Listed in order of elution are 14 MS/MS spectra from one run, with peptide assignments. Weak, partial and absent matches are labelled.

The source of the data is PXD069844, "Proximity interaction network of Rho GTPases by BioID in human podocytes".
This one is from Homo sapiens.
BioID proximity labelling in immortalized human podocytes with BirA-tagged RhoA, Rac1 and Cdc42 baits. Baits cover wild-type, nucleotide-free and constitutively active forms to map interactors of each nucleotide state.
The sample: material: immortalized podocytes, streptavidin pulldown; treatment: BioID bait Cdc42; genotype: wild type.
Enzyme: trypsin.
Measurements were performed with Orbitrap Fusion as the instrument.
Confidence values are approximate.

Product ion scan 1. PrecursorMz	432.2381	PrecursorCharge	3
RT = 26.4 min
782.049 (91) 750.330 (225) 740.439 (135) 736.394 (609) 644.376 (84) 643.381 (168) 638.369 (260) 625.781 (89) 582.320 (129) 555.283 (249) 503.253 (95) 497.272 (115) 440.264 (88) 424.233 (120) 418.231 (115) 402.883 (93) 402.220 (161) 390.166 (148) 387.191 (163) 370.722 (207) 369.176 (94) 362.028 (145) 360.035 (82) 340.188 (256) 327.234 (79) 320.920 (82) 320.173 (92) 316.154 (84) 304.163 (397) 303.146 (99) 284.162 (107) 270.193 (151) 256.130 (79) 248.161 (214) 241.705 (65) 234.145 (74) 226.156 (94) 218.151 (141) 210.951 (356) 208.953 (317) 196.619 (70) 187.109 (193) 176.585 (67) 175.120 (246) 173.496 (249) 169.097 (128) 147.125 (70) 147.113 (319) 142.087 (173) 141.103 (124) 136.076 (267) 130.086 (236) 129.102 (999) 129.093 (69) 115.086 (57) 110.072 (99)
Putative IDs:
* K[+58.0055]EAPAPPKAEAK	medium
Peak annotations:
129.102 y1-18
130.086 y1-17
147.113 y1
218.151 y2
316.154 b2
370.722 y7^2
387.191 b3
418.231 y4
555.283 b5
643.381 y6
740.439 y7

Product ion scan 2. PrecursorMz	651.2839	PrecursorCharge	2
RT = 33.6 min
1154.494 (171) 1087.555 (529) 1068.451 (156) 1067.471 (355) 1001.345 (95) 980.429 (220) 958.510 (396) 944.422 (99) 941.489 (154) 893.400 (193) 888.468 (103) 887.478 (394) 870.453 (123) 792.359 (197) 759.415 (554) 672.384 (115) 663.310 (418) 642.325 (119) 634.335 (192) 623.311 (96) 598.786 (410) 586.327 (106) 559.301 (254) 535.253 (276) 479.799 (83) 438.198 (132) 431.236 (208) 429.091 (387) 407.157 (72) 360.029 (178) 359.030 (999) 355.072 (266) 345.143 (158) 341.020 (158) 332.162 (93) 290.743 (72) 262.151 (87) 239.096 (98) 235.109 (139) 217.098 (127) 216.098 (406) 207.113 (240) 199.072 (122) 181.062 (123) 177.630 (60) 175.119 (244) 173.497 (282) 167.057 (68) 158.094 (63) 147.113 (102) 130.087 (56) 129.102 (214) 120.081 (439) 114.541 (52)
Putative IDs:
* FSSSTEQS[+27.9949]SASR	low
* FSSSTEQSS[+27.9949]ASR	low
* FSSSTEQSSAS[+27.9949]R	very low
The site of the modification is ambiguous.
Peak annotations, assuming the first:
120.081 immonium F
158.094 y1-17
175.119 y1
207.113 a2
217.098 b2-18
235.109 b2
262.151 y2
332.162 y6^2
438.198 y8-18^2
535.253 y5
663.310 y6
792.359 y7
893.400 y8
980.429 y9
1067.471 y10
1154.494 y11

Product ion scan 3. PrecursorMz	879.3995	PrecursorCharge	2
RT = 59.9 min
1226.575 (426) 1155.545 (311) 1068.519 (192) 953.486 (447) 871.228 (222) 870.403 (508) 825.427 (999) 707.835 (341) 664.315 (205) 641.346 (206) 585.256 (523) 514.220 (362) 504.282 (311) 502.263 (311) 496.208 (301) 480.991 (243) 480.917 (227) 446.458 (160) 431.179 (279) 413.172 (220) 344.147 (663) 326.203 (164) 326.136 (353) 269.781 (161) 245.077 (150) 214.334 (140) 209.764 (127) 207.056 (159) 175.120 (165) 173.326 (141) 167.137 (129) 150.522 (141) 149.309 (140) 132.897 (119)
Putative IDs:
* [+27.9949]-ESVSTASDQPSHSLER	fairly high
Modifications: formylation on the N-terminus
Calculated monoisotopic mass: 1756.7864 Da
Organism: Homo sapiens
Peak annotations:
175.120 y1
245.077 b2
326.136 b3-18
344.147 b3
413.172 b4-18
431.179 b4
504.282 y4
514.220 b5-18
585.256 b6-18
641.346 y5
664.315 y12^2
707.835 y13^2
825.427 y7
870.403 precursor-18^2
953.486 y8
1068.519 y9
1155.545 y10
1226.575 y11

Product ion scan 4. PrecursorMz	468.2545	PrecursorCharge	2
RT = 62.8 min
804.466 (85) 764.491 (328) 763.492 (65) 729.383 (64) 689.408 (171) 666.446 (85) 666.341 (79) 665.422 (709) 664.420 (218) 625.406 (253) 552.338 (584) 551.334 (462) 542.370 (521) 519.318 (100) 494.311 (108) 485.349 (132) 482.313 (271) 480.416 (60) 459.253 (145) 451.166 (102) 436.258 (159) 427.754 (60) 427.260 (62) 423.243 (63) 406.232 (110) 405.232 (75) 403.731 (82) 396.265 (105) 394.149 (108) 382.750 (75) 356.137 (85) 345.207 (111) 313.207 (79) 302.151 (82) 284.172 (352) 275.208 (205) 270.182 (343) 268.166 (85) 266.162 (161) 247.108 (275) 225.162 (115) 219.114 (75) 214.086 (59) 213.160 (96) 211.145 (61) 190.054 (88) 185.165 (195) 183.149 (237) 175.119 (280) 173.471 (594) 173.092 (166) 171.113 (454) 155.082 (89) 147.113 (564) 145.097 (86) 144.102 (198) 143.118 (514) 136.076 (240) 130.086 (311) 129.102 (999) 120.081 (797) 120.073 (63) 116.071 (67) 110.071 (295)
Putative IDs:
* [+27.9949]-AFM[+15.9949]GPLKK	fairly high
Modifications: formylation on the N-terminus and oxidation on M3
Calculated monoisotopic mass: 934.4946 Da
Organism: Homo sapiens
Peak annotations:
120.081 immonium F
129.102 y1-18
130.086 y1-17
147.113 y1
219.114 a2
247.108 b2
268.166 internal GPL
275.208 y2
313.207 y6-64^2
345.207 y6^2
394.149 b3
396.265 internal GPLK
436.258 precursor-64^2
451.166 b4
459.253 precursor-18^2
485.349 y4
542.370 y5
625.406 y6-64
689.408 y6

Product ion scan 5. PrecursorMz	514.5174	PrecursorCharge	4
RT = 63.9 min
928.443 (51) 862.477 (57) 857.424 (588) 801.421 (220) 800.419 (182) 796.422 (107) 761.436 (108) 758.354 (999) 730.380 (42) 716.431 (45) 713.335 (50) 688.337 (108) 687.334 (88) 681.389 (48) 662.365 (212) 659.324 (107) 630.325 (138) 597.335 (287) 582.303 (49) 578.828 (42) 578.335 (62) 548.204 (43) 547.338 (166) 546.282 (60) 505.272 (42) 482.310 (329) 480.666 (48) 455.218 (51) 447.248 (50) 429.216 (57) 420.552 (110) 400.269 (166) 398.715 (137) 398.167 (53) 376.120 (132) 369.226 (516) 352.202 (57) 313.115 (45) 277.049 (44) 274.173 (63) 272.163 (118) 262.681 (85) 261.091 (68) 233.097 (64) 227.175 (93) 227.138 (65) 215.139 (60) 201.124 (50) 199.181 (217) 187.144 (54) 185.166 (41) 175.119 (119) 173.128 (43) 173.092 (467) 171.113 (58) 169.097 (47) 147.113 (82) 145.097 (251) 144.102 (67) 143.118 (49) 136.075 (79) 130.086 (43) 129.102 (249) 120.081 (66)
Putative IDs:
* [+27.9949]-GKKPIEDPANDTVDFPKR	fairly high
Modifications: formylation on the N-terminus
Calculated monoisotopic mass: 2054.0433 Da
Organism: Homo sapiens
Peak annotations:
120.081 immonium F
175.119 y1
274.173 y4^2
398.167 internal DPAN
398.715 b7^2
400.269 y3
420.552 y11^3
429.216 y15^4
447.248 b8^2
455.218 internal PIED
546.282 y9^2
547.338 y4
630.325 y11^2
662.365 y5
681.389 b6
761.436 y6
796.422 b7
857.424 y15^2
862.477 y7

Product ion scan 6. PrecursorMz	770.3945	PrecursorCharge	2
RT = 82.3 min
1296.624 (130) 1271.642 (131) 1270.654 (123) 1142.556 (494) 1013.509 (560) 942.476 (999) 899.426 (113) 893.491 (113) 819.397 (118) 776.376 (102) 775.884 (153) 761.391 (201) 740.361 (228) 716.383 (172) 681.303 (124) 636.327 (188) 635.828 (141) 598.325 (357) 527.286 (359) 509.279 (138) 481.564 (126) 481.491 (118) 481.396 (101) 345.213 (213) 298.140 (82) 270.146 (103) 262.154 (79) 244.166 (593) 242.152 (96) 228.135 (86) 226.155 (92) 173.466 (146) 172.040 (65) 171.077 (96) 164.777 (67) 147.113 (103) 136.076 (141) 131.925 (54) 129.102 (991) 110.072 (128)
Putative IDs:
* [+27.9949]-AGLKEAPEGWQTPK	fairly high
Modifications: formylation on the N-terminus
Calculated monoisotopic mass: 1538.7729 Da
Organism: Homo sapiens
Peak annotations:
129.102 y1-18
147.113 y1
226.155 y2-18
242.152 a3
244.166 y2
270.146 b3
298.140 internal EAP
345.213 y3
509.279 b5-18
527.286 b5
598.325 b6
635.828 y11^2
636.327 y11^2 13C
716.383 y6
761.391 precursor-18^2
942.476 y8
1013.509 y9
1142.556 y10
1270.654 y11
1296.624 b12

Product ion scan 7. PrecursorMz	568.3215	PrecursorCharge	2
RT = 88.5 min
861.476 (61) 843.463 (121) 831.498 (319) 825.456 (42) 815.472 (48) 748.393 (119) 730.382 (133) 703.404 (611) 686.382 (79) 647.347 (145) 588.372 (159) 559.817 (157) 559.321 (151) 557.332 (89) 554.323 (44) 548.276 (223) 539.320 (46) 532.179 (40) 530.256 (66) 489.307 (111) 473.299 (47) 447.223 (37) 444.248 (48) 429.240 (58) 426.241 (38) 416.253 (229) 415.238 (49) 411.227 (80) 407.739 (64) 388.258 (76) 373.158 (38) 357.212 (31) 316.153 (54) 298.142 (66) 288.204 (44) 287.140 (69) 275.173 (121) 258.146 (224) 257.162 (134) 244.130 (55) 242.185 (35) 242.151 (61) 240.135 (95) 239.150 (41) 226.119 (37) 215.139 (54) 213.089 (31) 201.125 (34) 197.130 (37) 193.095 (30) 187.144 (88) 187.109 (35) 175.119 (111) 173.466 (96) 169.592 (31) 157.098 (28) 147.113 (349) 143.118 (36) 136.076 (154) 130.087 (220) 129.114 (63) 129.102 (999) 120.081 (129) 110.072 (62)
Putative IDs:
* [+27.9949]-YLKDVTLQK	fairly high
Modifications: formylation on the N-terminus
Calculated monoisotopic mass: 1134.6285 Da
Organism: Homo sapiens
Peak annotations:
129.102 y1-18
130.087 y1-17
136.076 immonium Y
147.113 y1
187.144 internal TL-28
197.130 internal TL-18
201.125 internal VT
215.139 internal TL
242.151 internal LQ
242.185 internal LK
244.130 internal KD
257.162 y2-18
258.146 y2-17
275.173 y2
287.140 b2-18
298.142 internal DVT-18
316.153 internal DVT
388.258 y3
407.739 y7-17^2
415.238 b3-18
416.253 y7^2
429.240 internal DVTL
444.248 internal KDVT
489.307 y4
548.276 b4
559.321 precursor-18^2
559.817 precursor-17^2
588.372 y5
647.347 b5
686.382 y6-17
703.404 y6
730.382 b6-18
748.393 b6
831.498 y7
843.463 b7-18
861.476 b7

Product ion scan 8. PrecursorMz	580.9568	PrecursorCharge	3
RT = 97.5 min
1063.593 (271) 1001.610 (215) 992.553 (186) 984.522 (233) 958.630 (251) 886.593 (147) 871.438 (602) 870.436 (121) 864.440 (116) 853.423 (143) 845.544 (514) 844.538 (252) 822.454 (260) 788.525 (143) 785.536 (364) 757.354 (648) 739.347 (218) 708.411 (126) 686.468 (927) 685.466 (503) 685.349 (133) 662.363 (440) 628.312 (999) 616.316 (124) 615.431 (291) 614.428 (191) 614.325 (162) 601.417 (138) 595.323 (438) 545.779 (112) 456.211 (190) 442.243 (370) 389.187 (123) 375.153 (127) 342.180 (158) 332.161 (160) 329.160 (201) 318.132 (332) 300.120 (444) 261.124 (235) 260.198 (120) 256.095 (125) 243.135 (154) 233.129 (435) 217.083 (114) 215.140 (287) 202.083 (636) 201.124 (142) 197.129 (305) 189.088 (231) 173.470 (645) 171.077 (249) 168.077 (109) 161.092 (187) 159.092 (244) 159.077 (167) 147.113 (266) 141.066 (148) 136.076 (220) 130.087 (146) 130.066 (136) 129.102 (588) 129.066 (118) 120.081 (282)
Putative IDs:
* KLQEEGWLEGELN[-17.0265]GR	low
Peak annotations:
159.092 immonium W
329.160 y3
442.243 y4
628.312 y6
685.349 b6
739.347 y7-18
757.354 y7
853.423 b7-18
870.436 y8
871.438 b7
984.522 b8

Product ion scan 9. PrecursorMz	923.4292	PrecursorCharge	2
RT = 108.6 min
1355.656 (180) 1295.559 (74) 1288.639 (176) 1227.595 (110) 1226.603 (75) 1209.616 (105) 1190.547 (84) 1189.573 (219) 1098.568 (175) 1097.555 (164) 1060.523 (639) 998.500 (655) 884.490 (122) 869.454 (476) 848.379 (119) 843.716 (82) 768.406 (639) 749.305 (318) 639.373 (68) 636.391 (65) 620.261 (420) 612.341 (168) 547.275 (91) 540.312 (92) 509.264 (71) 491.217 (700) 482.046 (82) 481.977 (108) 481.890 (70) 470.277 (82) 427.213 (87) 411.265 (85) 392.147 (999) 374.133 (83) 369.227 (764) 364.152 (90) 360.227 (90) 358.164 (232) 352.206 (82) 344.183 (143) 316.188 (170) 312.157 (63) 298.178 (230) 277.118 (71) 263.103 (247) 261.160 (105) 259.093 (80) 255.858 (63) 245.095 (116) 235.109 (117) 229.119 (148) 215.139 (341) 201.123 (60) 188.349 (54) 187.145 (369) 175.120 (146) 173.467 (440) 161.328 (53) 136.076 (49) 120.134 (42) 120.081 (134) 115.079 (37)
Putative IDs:
* [+27.9949]-SFEVEEVETPNSTPPR	fairly high
Modifications: formylation on the N-terminus
Calculated monoisotopic mass: 1844.8428 Da
Organism: Homo sapiens
Peak annotations:
120.081 immonium F
175.120 y1
201.123 internal EV-28
229.119 internal EV
235.109 a2
245.095 b2-18
259.093 internal EE
263.103 b2
277.118 internal FE
358.164 internal EVE
364.152 a3
369.227 y3
374.133 b3-18
392.147 b3
470.277 y4
491.217 b4
620.261 b5
749.305 b6
768.406 y7
848.379 b7
869.454 y8
998.500 y9
1097.555 y10
1098.568 y10 13C
1226.603 y11
1355.656 y12

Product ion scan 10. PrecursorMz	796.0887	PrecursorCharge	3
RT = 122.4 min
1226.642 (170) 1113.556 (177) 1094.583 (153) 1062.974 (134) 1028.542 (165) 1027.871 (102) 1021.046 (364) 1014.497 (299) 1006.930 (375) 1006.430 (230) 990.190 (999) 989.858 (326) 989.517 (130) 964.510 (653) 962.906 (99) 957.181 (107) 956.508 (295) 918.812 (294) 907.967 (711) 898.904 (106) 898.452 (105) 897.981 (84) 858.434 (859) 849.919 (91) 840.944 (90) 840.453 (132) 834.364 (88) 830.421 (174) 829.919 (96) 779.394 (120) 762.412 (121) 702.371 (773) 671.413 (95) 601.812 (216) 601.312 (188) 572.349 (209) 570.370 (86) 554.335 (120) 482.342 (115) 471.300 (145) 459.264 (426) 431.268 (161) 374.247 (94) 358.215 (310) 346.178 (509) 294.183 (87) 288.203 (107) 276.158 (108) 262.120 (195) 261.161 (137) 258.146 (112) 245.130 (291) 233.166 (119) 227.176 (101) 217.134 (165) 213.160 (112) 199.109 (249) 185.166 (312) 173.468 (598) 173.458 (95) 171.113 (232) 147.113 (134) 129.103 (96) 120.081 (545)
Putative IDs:
* TPFLLVGTQIDLRDDPS[+27.9949]TIEK	low
* TPFLLVGTQIDLRDDPST[+27.9949]IEK	very low
The site of the modification is ambiguous.
Organism: Homo sapiens
Peak annotations, assuming the first:
120.081 immonium F
129.103 y1-18
147.113 y1
171.113 a2
185.166 internal LV-28
199.109 b2
213.160 internal LV
217.134 internal PF-28
227.176 internal LL
233.166 internal FL-28
245.130 internal PF
258.146 y2-18
261.161 internal FL
276.158 y2
346.178 b3
358.215 internal PFL
374.247 internal FLL
431.268 a4
459.264 b4
471.300 internal PFLL
554.335 b5-18
570.370 internal PFLLV
572.349 b5
601.312 y10^2
601.812 y10^2 13C
671.413 b6
702.371 y6
762.412 y20^3
779.394 y13^2
829.919 y14^2
830.421 y14^2 13C
849.919 y15-17^2
858.434 y15^2
907.967 y16^2
964.510 y17^2
1021.046 y18^2
1094.583 y19^2

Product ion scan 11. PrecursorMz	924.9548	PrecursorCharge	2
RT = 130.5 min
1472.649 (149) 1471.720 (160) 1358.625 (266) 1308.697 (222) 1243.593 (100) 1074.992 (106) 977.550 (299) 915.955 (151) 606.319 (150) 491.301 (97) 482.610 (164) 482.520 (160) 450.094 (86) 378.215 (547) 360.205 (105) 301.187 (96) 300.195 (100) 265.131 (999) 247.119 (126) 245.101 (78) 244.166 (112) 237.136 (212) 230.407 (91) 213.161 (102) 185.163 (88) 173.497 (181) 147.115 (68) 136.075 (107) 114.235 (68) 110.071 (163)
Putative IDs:
* [+27.9949]-VHILDTESFETTFGPK	low
Peak annotations:
110.071 immonium H
147.115 y1
237.136 a2
244.166 y2
247.119 b2-18
265.131 b2
301.187 y3
360.205 b3-18
378.215 b3
491.301 b4
606.319 b5
915.955 precursor-18^2
1243.593 y11
1358.625 y12
1471.720 y13

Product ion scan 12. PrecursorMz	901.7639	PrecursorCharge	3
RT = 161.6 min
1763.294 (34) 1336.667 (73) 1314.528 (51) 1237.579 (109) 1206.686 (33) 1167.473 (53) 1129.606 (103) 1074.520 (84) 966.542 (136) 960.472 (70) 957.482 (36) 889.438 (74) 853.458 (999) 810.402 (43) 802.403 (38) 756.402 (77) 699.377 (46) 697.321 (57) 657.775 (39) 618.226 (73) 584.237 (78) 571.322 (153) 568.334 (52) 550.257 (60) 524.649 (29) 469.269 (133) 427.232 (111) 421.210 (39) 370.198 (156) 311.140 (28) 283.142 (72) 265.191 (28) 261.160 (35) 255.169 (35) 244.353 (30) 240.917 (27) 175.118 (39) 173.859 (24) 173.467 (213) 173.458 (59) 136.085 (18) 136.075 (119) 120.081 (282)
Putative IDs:
* C[+58.0055]LGN[+0.9840]GNPPPEEFLFYLPGQPEGIR	medium
* C[+58.0055]LGNGN[+0.9840]PPPEEFLFYLPGQPEGIR	very low
The site of the modification is ambiguous.
Organism: Homo sapiens
Peak annotations, assuming the first:
120.081 immonium F
136.075 immonium Y
175.118 y1
261.160 internal FL
283.142 internal PGQ
311.140 internal FY
421.210 internal PPPE
427.232 y8^2
550.257 internal PPPEE
571.322 y5
618.226 b6
697.321 internal PPPEEF
699.377 y6
756.402 y7
810.402 y22^3
853.458 y8
889.438 y15-17^2
966.542 y9
1129.606 y10
1167.473 b11
1314.528 b12

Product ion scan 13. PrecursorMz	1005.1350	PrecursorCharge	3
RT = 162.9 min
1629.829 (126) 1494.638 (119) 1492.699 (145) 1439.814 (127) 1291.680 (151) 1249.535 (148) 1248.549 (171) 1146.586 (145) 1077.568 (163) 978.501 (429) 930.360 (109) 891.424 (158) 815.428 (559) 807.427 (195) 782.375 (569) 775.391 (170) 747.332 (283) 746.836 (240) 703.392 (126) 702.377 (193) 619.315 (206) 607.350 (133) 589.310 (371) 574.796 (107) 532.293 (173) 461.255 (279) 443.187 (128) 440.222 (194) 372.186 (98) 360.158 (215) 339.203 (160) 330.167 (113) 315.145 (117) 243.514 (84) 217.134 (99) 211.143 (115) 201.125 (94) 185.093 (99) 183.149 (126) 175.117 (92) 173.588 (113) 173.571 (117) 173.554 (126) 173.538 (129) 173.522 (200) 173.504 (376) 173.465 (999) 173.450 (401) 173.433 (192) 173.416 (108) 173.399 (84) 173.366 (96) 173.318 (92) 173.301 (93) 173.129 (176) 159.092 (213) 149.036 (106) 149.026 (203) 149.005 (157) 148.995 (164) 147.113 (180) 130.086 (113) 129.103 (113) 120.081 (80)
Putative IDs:
* [+27.9949]-SFIKDYPVVSIEDPFDQDDWGAWQK	low
* S[+27.9949]FIKDYPVVSIEDPFDQDDWGAWQK	very low
The site of the modification is ambiguous.
Peak annotations, assuming the first:
120.081 immonium F
129.103 y1-18
130.086 y1-17
147.113 y1
159.092 immonium W
315.145 internal WGA
330.167 internal SIE
360.158 internal DPF
440.222 b7^2
461.255 y3
532.293 y4
589.310 y5
619.315 b5
746.836 y12^2
747.332 y12^2 13C
775.391 y6
782.375 b6
978.501 b8
1077.568 b9
1146.586 b10-18
1248.549 y10

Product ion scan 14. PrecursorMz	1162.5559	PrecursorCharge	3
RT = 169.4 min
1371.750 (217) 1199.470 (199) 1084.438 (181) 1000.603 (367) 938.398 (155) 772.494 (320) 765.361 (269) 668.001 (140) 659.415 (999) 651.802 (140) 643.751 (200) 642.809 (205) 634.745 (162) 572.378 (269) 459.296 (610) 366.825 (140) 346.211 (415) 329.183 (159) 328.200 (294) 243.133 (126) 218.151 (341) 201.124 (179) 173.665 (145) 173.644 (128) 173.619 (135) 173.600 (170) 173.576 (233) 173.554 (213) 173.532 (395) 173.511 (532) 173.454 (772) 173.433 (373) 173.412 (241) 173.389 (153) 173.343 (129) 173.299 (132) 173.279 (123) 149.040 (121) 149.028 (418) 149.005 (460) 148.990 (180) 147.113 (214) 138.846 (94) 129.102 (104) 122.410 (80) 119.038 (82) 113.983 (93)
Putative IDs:
* DRLSDS[+79.9663]TTGADSLLDISSEADQQDLLSLLQAK	very low
* DRLS[+79.9663]DSTTGADSLLDISSEADQQDLLSLLQAK	very low
* DRLSDST[+79.9663]TGADSLLDISSEADQQDLLSLLQAK	very low
* DRLSDSTT[+79.9663]GADSLLDISSEADQQDLLSLLQAK	very low
The site of the modification is ambiguous.
Organism: Homo sapiens
Peak annotations, assuming the first:
129.102 y1-18
147.113 y1
201.124 y2-17
218.151 y2
328.200 y3-18
329.183 y3-17
346.211 y3
459.296 y4
572.378 y5
634.745 b12-18^2
643.751 b12^2
659.415 y6
765.361 b15-98^2
772.494 y7
1000.603 y9
1084.438 b10
1199.470 b11
1371.750 y12